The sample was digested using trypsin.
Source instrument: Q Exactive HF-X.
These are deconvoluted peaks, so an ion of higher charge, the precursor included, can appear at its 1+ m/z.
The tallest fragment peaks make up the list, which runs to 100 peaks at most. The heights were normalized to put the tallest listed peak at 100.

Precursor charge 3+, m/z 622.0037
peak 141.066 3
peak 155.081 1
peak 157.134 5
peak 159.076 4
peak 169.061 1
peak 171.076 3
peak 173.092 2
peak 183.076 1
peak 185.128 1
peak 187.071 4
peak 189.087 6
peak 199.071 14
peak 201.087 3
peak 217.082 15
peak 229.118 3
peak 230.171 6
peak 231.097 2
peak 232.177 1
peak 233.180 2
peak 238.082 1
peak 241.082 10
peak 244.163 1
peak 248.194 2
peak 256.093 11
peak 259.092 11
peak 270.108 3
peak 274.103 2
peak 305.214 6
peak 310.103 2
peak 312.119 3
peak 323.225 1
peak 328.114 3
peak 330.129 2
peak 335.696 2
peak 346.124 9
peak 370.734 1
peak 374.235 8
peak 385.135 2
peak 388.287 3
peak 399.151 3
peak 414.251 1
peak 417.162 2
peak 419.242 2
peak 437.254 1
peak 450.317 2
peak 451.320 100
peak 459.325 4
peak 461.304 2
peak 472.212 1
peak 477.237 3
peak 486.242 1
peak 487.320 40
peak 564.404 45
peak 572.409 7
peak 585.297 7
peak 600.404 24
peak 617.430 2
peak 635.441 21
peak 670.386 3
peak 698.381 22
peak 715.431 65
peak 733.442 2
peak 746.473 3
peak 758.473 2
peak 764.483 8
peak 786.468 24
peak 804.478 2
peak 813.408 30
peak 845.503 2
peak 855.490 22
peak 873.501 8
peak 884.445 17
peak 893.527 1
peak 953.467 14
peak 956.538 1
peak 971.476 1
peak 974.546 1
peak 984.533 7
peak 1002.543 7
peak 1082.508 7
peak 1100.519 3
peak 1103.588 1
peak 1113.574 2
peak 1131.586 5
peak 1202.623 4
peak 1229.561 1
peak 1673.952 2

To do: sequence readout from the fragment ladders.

Neutral precursor mass: 1862.989 Da, from m/z 622.0037 at charge 3+.

y ions: C-terminus first, starting mass water plus a proton (19.018):
y1 451.320: +432.302 = K(+304.21)
y2 564.404: +113.084 = L/I
y3 635.441: +71.037 = A
y4 764.483: +129.042 = E
y5 893.527: +129.044 = E
Delta (MH+ - last y): 970.47 = an unread stretch

Stepping through the b ions from the N-terminus, beginning from a proton (1.007):
b1 472.212: +471.205 = S(+79.97) with the terminal +304.21
b2 585.297: +113.085 = L/I
b3 698.381: +113.084 = L/I
b4 813.408: +115.027 = D
b5 884.445: +71.037 = A
b6 971.476: +87.031 = S
b7 1100.519: +129.043 = E
b8 1229.561: +129.042 = E
How far from the last b ion to MH+ minus water? 616.42 = an unread stretch

So the match is (tmtpro)-S(ph)LLDASEEAIK(tmtpro), and its mass works out to 1862.989 Da. The ladders do not distinguish L from I.

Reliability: 0.99
Annotated peaks: int(AS-H2O) 141.066, int(AI-CO) 157.134, int(AS) 159.076, int(EA-CO) 173.092, int(EA-H2O) 183.076, int(AI) 185.128, int(DA) 187.071, int(SE-CO) 189.087, int(SE-H2O) 199.071, int(EA) 201.087, int(SE) 217.082, int(LD) 229.118, int(EE-CO) 231.097, int(EE-H2O) 241.082, int(DAS-H2O) 256.093, int(EE) 259.092, int(DAS) 274.103, whole tag 305.214, int(EEA-H2O) 312.119, int(SEE-H2O) 328.114, int(EEA) 330.129, int(SEE) 346.124, y4-NH3^2+ 374.235, int(ASEE) 417.162, y1 451.320, b1 472.212, b2-H3PO4 487.320, y2 564.404, b2 585.297, b3-H3PO4 600.404, y3-H2O 617.430, y3 635.441, a3 670.386, b3 698.381, b4-H3PO4 715.431, y4-H2O 746.473, y4 764.483, b5-H3PO4 786.468, b4 813.408, b6-H3PO4 873.501, b5 884.445, y5 893.527, b6-H2O 953.467, b6 971.476, b7-H3PO4 1002.543, b7-H2O 1082.508, b7 1100.519, b8-H3PO4 1131.586, b9-H3PO4 1202.623, b8 1229.561